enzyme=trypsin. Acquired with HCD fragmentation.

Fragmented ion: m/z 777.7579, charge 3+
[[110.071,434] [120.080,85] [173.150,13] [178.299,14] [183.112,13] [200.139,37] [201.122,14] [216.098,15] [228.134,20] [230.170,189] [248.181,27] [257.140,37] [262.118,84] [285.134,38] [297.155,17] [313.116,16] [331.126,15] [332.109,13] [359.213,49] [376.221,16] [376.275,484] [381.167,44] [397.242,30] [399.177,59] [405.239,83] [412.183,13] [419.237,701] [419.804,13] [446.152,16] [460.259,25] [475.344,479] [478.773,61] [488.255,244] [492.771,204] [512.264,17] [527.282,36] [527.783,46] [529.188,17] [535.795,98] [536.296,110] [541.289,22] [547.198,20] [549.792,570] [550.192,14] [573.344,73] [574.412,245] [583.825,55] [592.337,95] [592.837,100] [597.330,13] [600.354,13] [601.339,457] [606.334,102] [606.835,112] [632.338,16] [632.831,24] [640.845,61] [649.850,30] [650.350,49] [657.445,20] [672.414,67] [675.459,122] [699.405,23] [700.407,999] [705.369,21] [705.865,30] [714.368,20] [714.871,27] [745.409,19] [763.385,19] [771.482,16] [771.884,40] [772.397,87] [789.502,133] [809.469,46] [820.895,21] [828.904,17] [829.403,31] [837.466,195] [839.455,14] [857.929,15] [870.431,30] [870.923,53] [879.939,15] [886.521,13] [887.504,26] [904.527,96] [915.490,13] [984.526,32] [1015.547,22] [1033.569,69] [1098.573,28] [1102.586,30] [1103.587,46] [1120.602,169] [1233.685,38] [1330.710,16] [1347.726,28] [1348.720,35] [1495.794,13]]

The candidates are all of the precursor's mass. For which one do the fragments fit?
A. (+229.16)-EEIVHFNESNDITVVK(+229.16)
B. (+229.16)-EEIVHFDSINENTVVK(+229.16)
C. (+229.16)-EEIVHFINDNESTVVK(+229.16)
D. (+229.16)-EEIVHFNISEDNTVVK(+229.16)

Answer: D
Tally of matched b and y ions: 17 for A, 18 for B, 16 for C and 25 for D.

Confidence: 0.99
Peak annotations: 110.071 is imm(H) | 120.080 is imm(F) | 183.112 is internal IS-H2O | 200.139 is internal NI-CO | 201.122 is internal IS | 216.098 is internal NT | 228.134 is internal NI | 230.170 is intact tag | 257.140 is internal HF-CO | 262.118 is internal FN | 285.134 is internal HF | 313.116 is internal DNT-H2O | 331.126 is internal DNT | 332.109 is internal SED | 359.213 is b(1) | 376.275 is y(1) | 399.177 is internal HFN | 419.237 is b(5)++ | 446.152 is internal SEDN | 460.259 is a(2) | 475.344 is y(2) | 488.255 is b(2) | 492.771 is b(6)++ | 512.264 is internal HFNI | 549.792 is b(7)++ | 573.344 is a(3) | 574.412 is y(3) | 597.330 is b(8)-H2O++ | 601.339 is b(3) | 606.334 is b(8)++ | 606.835 is b(8)++ iso1 | 640.845 is b(9)-H2O++ | 649.850 is b(9)++ | 657.445 is y(4)-H2O | 672.414 is a(4) | 675.459 is y(4) | 700.407 is b(4) | 705.369 is b(10)-H2O++ | 705.865 is b(10)-NH3++ | 714.368 is b(10)++ | 714.871 is b(10)++ iso1 | 771.884 is b(11)++ | 789.502 is y(5) | 809.469 is a(5) | 828.904 is b(12)++ | 829.403 is b(12)++ iso1 | 837.466 is b(5) | 870.431 is b(13)-H2O++ | 870.923 is b(13)-NH3++ | 886.521 is y(6)-H2O | 887.504 is y(6)-NH3 | 904.527 is y(6) | 984.526 is b(6) | 1033.569 is y(7) | 1098.573 is b(7) | 1102.586 is y(8)-H2O | 1103.587 is y(8)-NH3 | 1120.602 is y(8) | 1233.685 is y(9) | 1330.710 is y(10)-NH3 | 1347.726 is y(10) | 1348.720 is y(10) iso1